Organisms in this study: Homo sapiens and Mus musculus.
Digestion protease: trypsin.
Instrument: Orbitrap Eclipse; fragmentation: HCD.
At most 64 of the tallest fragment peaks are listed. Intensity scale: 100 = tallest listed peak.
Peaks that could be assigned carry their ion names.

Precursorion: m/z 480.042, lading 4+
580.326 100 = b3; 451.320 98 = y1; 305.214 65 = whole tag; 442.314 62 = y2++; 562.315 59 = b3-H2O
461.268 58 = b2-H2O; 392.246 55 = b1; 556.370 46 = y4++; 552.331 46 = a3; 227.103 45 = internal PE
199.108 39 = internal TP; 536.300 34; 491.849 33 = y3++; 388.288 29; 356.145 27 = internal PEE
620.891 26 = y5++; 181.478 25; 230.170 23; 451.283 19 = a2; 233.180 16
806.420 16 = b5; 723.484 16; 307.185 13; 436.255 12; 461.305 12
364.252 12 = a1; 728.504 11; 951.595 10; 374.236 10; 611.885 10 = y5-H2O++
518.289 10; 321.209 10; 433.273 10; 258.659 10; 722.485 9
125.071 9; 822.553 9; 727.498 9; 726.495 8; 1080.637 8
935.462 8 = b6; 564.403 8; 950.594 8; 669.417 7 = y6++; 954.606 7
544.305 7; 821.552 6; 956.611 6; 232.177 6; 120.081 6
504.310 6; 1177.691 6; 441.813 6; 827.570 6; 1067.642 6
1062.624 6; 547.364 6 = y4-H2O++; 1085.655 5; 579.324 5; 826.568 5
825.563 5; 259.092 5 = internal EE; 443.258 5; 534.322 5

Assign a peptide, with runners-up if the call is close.
(+304.21)-SSTPEEVK(+304.21)K(+304.21) - high, 99%

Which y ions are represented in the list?
y1, y2, y3, y4, y5 and y6.

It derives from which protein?
Cofilin-1 (CFL1, P23528, Homo sapiens), residues 23 to 31 (other genes whose proteins hold it: 1).

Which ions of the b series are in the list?
b1, b3, b5 and b6.

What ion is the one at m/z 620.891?
The annotation at m/z 620.891 is y5++, which stands for the last 5 residues (EEVKK), charge 2+.